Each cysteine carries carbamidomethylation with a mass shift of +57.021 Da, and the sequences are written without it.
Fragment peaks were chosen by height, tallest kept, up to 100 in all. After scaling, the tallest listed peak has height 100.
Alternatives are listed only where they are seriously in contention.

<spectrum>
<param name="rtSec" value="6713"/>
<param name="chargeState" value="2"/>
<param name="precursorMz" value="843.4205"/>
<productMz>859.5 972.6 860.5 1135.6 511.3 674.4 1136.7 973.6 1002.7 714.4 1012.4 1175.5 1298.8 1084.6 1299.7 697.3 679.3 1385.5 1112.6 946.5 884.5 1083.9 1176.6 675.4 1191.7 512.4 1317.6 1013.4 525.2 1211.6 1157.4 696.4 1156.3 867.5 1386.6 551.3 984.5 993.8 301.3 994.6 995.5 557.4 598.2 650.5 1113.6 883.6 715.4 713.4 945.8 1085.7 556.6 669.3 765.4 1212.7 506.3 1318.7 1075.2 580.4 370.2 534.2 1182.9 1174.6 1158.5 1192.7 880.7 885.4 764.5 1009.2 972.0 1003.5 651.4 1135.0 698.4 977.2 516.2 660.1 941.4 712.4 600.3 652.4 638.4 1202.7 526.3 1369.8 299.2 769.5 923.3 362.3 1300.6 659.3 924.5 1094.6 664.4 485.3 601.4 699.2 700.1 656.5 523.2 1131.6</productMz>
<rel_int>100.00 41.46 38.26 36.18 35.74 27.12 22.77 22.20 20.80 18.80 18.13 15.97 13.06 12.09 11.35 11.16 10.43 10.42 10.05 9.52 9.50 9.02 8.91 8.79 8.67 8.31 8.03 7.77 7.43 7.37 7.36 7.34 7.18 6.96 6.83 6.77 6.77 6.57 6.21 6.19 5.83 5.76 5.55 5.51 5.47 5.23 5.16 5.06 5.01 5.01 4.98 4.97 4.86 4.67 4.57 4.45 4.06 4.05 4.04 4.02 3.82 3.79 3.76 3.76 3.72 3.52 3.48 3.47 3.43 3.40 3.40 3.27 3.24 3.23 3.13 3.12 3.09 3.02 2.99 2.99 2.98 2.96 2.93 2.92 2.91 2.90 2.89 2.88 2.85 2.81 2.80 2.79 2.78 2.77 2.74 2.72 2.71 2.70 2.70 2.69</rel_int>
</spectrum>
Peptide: NDSAYYIGGAYPLGPK (90%)
Modified residues: none | Explained intensity: 62% | Protein match: PorV/PorQ family protein (B9G79_03675, A0A1Z3N5H8) | Precursor neutral mass: 1684.826 Da | Residues the ladder does not order: N1-S3, P12-L13, G14-K16
Fragment assignments: 299.2 = b3-H2O | 301.3 = y3 | 370.2 = b4-H2O | 511.3 = y5 | 512.4 = y5 isotope | 523.2 = a5 | 534.2 = b5-NH3 | 551.3 = b5 | 656.5 = y6-H2O | 674.4 = y6 | 675.4 = y6 isotope | 696.4 = b6-H2O | 697.3 = b6-NH3 | 698.4 = b6-NH3 isotope | 714.4 = b6 | 715.4 = b6 isotope | 859.5 = y9 | 860.5 = y9 isotope | 867.5 = b8-NH3 | 884.5 = b8 | 885.4 = b8 isotope | 924.5 = b9-NH3 | 941.4 = b9 | 972.6 = y10 | 973.6 = y10 isotope | 984.5 = a10 | 994.6 = b10-H2O | 1012.4 = b10 | 1013.4 = b10 isotope | 1135.6 = y11 | 1136.7 = y11 isotope | 1175.5 = b11 | 1176.6 = b11 isotope | 1298.8 = y12 | 1299.7 = y12 isotope | 1369.8 = y13

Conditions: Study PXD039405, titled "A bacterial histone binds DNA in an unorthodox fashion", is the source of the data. The sample: organism: Bdellovibrio bacteriovorus; material: cells; extract: sucrose gradient top fraction (soluble cytosolic proteins); method: LTQ Orbitrap Velos, CID, 120 min stepped gradient. For digestion, trypsin was used. Peptides were fragmented with CID. Fragments were measured at unit resolution, so match them within 0.5 m/z.